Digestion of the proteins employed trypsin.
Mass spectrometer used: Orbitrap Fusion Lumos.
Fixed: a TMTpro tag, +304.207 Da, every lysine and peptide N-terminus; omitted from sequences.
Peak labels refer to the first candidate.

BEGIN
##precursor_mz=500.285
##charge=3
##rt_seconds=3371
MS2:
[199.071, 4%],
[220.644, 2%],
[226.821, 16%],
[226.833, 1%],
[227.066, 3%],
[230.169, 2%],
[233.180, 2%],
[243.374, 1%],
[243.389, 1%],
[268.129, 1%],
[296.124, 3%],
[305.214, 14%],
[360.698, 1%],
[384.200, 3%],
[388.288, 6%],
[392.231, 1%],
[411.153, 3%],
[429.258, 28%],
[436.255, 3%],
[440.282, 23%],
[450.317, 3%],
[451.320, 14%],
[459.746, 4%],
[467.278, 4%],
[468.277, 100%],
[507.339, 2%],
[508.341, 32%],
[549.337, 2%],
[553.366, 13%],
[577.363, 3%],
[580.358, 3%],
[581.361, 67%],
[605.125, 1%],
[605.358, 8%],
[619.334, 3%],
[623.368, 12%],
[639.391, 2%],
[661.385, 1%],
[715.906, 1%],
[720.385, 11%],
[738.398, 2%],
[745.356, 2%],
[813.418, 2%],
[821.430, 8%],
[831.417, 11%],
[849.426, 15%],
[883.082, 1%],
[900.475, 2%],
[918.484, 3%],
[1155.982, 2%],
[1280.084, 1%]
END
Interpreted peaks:
  451.320 y1 +K
  508.341 y2 +G
  605.358 y3 +N(-17.03)
  720.385 y4 +D
  360.698 y4^2
  821.430 y5 +T
  918.484 y6 +P
  459.746 y6^2
  468.277 b1 +Y
  581.361 b2 +L
  900.475 y6-H2O
  440.282 a1
  553.366 a2
  411.153 int(PTDN(-17.03))
  305.214 tag ion
Rank 1: YLPTDN(-17.03)GK 0.75
Measured neutral mass: 1497.833 Da